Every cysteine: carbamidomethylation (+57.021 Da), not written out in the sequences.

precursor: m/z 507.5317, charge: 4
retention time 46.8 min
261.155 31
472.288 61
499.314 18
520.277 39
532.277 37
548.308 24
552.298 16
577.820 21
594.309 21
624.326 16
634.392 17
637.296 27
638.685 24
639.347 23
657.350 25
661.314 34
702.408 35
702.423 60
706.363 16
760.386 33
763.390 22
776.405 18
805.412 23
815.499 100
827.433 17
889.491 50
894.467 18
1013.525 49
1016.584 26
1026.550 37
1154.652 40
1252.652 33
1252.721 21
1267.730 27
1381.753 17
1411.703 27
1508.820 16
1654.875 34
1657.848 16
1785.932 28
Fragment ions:
y2 +NK 261.155
y5 +GVD 532.277
y6 +E 661.314
y7 +V 760.386
y15 1785.932
y16³⁺ +K 638.685
b10 1267.730
Top candidate: IKIDFRPFIHVEGVDNK - 90%
Error: -1.1 ppm
Matched intensity: 18%
Taxon: Chryseobacterium nematophagum
Order taken from the database: I3-H10, G13-D15, N16-K17

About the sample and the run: Species of origin: Chryseobacterium nematophagum. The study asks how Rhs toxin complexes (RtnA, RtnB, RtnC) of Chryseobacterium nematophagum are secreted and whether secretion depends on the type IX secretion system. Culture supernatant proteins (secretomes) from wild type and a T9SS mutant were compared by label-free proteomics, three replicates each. Peptides were generated by digestion with trypsin. Source instrument: timsTOF HT.